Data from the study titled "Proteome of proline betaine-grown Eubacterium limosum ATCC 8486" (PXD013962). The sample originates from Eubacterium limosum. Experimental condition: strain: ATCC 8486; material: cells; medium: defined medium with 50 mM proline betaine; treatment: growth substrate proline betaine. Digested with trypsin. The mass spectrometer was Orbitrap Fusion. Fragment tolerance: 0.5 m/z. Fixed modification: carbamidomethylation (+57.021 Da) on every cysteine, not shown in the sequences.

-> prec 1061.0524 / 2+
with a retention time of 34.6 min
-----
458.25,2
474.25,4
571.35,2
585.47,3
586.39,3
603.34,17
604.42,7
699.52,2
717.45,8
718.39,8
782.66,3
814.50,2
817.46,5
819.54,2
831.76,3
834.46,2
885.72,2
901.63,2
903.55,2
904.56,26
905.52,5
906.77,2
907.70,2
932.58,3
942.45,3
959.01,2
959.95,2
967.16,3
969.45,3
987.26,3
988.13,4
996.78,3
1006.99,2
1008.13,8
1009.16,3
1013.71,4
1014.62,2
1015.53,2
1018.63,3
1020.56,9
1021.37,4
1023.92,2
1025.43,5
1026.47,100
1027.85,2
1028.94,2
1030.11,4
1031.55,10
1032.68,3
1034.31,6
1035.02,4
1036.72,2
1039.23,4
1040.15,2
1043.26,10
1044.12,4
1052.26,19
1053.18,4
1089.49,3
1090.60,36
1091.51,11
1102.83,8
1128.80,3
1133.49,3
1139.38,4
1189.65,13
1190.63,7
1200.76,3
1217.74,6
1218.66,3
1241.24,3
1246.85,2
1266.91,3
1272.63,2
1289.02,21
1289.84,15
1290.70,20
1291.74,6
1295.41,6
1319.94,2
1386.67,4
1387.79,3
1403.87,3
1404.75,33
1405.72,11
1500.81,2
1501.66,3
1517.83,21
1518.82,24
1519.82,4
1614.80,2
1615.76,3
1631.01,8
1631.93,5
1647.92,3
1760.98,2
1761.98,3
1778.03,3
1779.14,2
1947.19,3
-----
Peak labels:
- 603.34: y5
- 718.39: y6
- 817.46: y7
- 904.56: y8
- 1090.60: y9
- 1189.65: y10
- 1290.70: y11
- 1404.75: y12
- 1517.83: y13
- 1778.03: y15
- 604.42: b6
- 717.45: b7
- 932.58: b9
- 1031.55: b10
- 1217.74: b11
- 1403.87: b13
- 1518.82: b14
- 1647.92: b15
- 1947.19: b18
- 1272.63: y11-H2O
- 699.52: b7-H2O
- 814.50: b8-NH3
- 1013.71: b10-H2O
- 1200.76: b11-NH3
- 1052.26: precursor-H2O++
- 905.52: y8 13C
- 1032.68: b10 13C
- 1091.51: y9 13C
- 1190.63: y10 13C
- 1218.66: b11 13C
- 1291.74: y11 13C
- 1405.72: y12 13C
- 1519.82: b14 13C
- 1779.14: y15 13C
Sequence: KGGTFLLNTVWSVDELGER
How sure: 0.99
PTMs: none; Elemental formula: C95H149N25O30; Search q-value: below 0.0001; Protein match: Pyruvate:ferredoxin oxidoreductase (nifJ, A0AAC9W427); Protein's organism: Eubacterium limosum